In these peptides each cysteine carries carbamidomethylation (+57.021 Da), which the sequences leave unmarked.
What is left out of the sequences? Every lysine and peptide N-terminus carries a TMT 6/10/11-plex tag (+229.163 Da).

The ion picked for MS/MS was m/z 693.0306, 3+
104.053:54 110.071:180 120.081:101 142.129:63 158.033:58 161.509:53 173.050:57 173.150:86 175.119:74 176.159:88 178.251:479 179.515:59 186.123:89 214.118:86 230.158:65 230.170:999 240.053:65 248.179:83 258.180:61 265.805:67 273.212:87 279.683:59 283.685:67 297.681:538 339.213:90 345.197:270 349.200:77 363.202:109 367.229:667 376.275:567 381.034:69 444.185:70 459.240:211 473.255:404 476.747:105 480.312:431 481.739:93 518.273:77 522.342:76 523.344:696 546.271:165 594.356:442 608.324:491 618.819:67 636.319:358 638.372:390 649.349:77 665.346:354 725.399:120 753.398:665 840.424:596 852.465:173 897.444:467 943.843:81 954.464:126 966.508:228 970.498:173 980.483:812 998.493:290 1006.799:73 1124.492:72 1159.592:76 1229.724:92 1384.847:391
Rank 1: HINMDGTINVDDFK, probability 99%
Elemental formula: C85[13C]8H147N21[15N]2O28S; Backbone bonds with an ion: 13 of 13; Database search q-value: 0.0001; Protein's organism: Homo sapiens; Neutral mass: 2076.070 Da
Explained peaks: 230.170 (whole tag), 980.483 (b7-18), 523.344 (y2), 367.229 (b1), 753.398 (y4), 840.424 (b5), 376.275 (y1), 297.681 (b3^2), 897.444 (b6), 594.356 (b3), 480.312 (b2), 638.372 (y3), 998.493 (b7), 966.508 (y6), 110.071 (Imm-H), 970.498 (a7), 852.465 (y5), 725.399 (b4), 363.202 (b4^2), 120.081 (Imm-F), 186.123 (internal NV-28), 214.118 (internal NV), 104.053 (Imm-M)

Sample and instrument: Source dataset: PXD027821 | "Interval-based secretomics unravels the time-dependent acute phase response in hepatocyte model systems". The sample material stems from Homo sapiens. Sample details: material: secretome (cell culture supernatant). Proteins were proteolysed with trypsin. Spectrometer: Q Exactive.